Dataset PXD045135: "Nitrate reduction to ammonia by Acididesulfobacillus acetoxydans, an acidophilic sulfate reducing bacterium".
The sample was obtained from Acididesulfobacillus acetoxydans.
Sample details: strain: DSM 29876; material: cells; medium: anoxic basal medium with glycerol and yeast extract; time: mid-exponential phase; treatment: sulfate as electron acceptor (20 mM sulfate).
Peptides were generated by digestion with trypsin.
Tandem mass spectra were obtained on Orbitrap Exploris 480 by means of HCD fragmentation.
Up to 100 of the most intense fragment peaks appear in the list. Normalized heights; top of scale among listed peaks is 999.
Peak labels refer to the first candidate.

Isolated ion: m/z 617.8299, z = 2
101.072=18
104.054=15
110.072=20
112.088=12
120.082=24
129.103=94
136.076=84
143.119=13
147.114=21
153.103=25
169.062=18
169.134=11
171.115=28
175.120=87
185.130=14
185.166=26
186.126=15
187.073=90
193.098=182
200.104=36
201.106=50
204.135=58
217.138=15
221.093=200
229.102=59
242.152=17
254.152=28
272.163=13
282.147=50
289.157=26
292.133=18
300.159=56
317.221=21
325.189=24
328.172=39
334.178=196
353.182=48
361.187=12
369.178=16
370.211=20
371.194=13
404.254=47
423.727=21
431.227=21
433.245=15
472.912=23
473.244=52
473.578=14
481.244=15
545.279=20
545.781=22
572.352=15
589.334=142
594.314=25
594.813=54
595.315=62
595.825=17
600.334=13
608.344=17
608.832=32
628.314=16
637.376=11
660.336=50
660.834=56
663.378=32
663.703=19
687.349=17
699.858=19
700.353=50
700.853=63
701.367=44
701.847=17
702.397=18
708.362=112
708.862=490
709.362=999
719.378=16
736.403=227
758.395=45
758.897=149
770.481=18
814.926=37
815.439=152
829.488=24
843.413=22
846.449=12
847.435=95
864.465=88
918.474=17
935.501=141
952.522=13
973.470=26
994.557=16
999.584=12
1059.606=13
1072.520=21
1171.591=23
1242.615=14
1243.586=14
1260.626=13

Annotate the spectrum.
mz,ion
736.403,y(7)
589.334,y(6)
935.501,y(9)
847.435,y(8)-NH3
129.103,y(1)-H2O
187.073,b(2)
864.465,y(8)
204.135,y(2)
300.159,b(3)
282.147,b(3)-H2O
353.182,b(4)-H2O
404.254,y(4)
608.832,precursor-H2O^2
120.082,imm(F)
317.221,y(3)
423.727,y(8)-H2O^2
147.114,y(1)
370.211,int. GLAQ
101.072,imm(Q)
169.062,b(2)-H2O
918.474,y(9)-NH3
242.152,int. GLA
628.314,b(6)-H2O
719.378,y(7)-NH3
481.244,b(5)-H2O
186.126,y(2)-H2O
272.163,a(3)
371.194,b(4)
846.449,y(8)-H2O

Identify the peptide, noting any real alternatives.
1) EGLAQFGQSLGK, probability 0.99

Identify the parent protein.
Cell division protein FtsX (DEACI_0328, A0A8S0WVL9), residues 97 to 108.